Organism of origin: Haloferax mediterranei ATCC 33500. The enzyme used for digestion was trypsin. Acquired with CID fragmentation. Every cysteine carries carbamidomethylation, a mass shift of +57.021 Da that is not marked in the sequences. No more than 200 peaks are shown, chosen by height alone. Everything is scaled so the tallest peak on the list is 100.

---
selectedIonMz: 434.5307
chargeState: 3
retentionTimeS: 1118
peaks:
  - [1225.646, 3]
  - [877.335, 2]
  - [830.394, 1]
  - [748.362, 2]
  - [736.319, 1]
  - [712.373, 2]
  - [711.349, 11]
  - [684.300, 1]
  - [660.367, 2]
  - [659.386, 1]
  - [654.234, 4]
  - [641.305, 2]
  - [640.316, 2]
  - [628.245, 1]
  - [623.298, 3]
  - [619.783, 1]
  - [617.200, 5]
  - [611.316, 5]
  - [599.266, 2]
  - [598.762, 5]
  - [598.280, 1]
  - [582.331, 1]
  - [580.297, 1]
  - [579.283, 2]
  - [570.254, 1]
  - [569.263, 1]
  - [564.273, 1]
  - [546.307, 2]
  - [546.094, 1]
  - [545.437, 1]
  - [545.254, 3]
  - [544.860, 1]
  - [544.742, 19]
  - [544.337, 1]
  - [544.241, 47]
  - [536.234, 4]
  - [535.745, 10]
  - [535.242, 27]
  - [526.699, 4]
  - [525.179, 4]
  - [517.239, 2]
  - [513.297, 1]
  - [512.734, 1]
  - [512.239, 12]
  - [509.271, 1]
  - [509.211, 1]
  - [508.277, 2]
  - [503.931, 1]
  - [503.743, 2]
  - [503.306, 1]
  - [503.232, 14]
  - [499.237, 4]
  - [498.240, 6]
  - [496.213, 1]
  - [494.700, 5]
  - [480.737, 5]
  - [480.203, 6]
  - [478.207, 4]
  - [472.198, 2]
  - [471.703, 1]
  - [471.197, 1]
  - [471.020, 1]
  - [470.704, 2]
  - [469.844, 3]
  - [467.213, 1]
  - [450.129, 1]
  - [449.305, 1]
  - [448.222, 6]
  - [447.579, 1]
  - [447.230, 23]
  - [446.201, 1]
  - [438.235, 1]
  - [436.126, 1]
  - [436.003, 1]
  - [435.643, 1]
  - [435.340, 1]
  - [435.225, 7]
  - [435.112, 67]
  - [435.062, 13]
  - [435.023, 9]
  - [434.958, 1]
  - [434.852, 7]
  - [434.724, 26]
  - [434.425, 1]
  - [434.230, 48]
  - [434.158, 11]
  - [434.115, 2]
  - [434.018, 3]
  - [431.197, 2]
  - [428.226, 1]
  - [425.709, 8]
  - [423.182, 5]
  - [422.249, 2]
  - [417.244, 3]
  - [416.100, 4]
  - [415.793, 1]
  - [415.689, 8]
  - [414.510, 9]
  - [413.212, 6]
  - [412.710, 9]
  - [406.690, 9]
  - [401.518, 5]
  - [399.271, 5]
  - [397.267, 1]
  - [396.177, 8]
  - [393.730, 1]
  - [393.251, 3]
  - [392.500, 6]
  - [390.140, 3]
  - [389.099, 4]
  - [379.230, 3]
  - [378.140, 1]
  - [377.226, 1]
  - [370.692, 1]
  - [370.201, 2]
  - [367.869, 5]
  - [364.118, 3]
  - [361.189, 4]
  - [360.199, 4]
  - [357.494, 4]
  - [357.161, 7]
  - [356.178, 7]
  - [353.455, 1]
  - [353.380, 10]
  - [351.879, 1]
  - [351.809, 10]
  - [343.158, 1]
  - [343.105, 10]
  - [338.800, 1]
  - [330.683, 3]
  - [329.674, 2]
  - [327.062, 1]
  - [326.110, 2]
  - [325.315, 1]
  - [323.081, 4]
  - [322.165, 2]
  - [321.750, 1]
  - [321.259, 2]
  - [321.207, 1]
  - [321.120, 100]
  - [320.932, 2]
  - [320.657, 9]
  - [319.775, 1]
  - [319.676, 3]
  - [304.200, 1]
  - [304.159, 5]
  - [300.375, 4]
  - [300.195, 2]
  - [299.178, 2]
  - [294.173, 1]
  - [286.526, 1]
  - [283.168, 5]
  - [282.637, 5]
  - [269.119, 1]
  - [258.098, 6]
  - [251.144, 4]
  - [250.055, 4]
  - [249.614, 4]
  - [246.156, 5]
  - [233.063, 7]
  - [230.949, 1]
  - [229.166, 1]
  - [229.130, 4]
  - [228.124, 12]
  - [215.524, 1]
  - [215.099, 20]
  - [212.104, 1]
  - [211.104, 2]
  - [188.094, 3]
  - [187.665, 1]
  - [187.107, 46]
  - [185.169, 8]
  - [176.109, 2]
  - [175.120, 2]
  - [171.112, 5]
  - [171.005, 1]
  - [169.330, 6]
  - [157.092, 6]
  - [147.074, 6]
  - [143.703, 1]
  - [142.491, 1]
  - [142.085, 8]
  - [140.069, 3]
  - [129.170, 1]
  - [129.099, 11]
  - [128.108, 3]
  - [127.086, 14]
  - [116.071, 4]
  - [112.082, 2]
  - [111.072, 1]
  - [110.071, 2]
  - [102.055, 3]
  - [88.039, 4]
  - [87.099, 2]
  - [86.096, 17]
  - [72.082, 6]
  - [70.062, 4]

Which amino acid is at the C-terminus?
The residue is arginine (R).

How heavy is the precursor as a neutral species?
1300.570 Da, the result of (m/z minus 1.00728) times 3.

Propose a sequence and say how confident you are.
DVEQEHM(ox)LER (90%)

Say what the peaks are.
y1+ (175.120) | y2+ (304.159) | y3+ (417.244) | y4+ (564.273) | y4++ (282.637) | y6++ (415.689) | y8++ (544.241) | b2+ (215.099) | b4+ (472.198) | y5-NH3+ (684.300) | y6-H2O++ (406.690) | y8-CH4SO++ (512.239) | y8-H2O++ (535.242) | a1+ (88.039) | a2+ (187.107) | Imm-V (72.082) | Imm-L/I (86.096) | Imm-E (102.055) | Imm-H (110.071) | Imm-L/I M+1 (87.099) | y8-H2O++ M+1 (535.745) | y8++ M+1 (544.742)

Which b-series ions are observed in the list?
b2 and b4.

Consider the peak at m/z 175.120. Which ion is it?
The m/z 175.120 peak is y1+, meaning the last residue (R), charge 1+.